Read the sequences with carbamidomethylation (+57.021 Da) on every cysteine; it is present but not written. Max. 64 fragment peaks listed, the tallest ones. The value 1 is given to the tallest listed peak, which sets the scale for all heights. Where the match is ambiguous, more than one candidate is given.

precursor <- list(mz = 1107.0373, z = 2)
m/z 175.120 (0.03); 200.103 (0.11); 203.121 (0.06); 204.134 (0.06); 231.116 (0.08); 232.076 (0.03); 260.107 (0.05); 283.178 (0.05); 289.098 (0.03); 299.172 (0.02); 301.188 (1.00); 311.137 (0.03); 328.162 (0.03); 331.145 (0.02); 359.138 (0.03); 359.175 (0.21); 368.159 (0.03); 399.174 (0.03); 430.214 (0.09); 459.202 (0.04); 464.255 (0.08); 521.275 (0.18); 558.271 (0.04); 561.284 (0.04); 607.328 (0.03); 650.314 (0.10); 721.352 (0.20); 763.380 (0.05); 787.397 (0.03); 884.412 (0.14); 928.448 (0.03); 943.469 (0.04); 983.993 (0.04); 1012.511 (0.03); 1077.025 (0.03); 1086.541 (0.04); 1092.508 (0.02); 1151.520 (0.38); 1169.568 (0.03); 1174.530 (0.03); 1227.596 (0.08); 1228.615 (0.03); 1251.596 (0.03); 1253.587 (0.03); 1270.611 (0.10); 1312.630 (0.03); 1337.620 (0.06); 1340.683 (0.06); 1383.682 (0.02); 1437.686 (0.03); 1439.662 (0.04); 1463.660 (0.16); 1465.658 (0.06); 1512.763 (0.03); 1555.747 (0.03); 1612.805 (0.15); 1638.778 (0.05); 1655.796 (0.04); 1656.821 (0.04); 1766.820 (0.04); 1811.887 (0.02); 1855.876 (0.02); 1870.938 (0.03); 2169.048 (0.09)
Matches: {"VMQAQGSQLTNK(+43.01)YAEGYPGK": 0.85, "none of these": 0.15}
PTMs: carbamylation on K12 | Formula: C95H149N27O32S | Calculated mass: 2212.0583 Da | Share of listed intensity explained: 60% | Cleavages seen: 14 of 19 | Residues whose order the peaks leave open: V1-M2, G6-Q8, N11-K12, G19-K20
Fragment assignments: y3 at 301.188, b3 at 359.175, y7 at 721.352, y5 at 521.275, y8 at 884.412, internal QA at 200.103, y11 at 1270.611, y6 at 650.314, b4 at 430.214, b2 at 231.116, y4 at 464.255, y2 at 204.134, a2 at 203.121, internal MQ at 260.107, y3-18 at 283.178, y15-17 at 1638.778, internal MQAQ at 459.202, y15 at 1655.796, b9 at 943.469, y16-17 at 1766.820, b5 at 558.271, b12-17 at 1312.630, y10 at 1169.568, internal QAQ at 328.162, y11-17 at 1253.587, internal MQA at 331.145, y12 at 1383.682

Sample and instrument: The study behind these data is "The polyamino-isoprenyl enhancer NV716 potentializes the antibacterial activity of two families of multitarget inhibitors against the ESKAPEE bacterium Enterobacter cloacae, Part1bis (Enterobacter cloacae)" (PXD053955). Derived from Enterobacter cloacae. The sample was digested using trypsin. Spectra from Q Exactive Plus. Where isotope peaks gave a fragment's charge, it was converted to its singly charged m/z.